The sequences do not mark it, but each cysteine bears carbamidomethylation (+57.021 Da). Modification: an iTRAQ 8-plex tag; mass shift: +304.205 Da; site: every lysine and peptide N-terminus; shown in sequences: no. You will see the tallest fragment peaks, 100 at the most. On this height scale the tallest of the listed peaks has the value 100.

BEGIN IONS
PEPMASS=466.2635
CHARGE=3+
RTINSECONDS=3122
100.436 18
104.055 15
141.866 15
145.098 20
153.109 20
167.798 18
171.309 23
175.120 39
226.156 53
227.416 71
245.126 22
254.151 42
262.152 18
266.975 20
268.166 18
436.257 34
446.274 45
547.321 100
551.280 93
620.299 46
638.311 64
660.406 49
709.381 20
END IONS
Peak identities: {"y(1) +R": 175.120, "y(2) +S": 262.152, "y(4) +AL": 446.274, "y(5) +T": 547.321, "y(6) +I": 660.406, "b(1) +M": 436.257, "b(2) +D": 551.280, "b(3) +S": 638.311, "y(2)-NH3": 245.126, "b(3)-H2O": 620.299, "Imm-M": 104.055}
Proposed sequence: MDSVITALSR
How sure: 99%
Other possibilities: none in contention
Chemical formula: C52[13C]7H105N16[15N]O19S
Matched intensity: 61%
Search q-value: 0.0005
Order not fixed by the main ion series: A7-L8

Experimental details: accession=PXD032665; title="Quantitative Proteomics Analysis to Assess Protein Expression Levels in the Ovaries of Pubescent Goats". Biological source: Capra hircus. Sample details: strain: Anhui white goat; material: ovary; itraq mix: prepubertal and pubertal ovaries. Cleavage enzyme: trypsin. Instrument for these spectra: Q Exactive HF.